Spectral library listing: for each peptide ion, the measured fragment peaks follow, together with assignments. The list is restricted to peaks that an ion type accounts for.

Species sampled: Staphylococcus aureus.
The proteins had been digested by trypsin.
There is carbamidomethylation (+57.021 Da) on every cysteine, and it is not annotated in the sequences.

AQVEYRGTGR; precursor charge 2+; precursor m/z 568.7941
112.087; 12 <imm. R-NH3> | 158.092; 4 <y1-NH3> | 175.119; 25 <y1>
183.077; 22 <b2-NH3> | 200.103; 100 <b2> | 229.119; 6 <internal VE>
232.141; 9 <y2> | 299.172; 16 <b3> | 355.190; 79 <y6^2+>
390.210; 20 <y4> | 419.712; 6 <y7^2+> | 428.212; 5 <b4>
460.734; 3 <y8-NH3^2+> | 469.247; 7 <y8^2+> | 524.766; 4 <y9-NH3^2+>
529.284; 13 <y5-NH3> | 559.789; 18 <precursor-H2O^2+> | 692.350; 28 <y6-NH3>
709.377; 4 <y6> | 747.378; 5 <b6> | 821.391; 44 <y7-NH3>
920.461; 46 <y8-NH3> | 962.466; 12 <b9>
Conf.: secure, 99%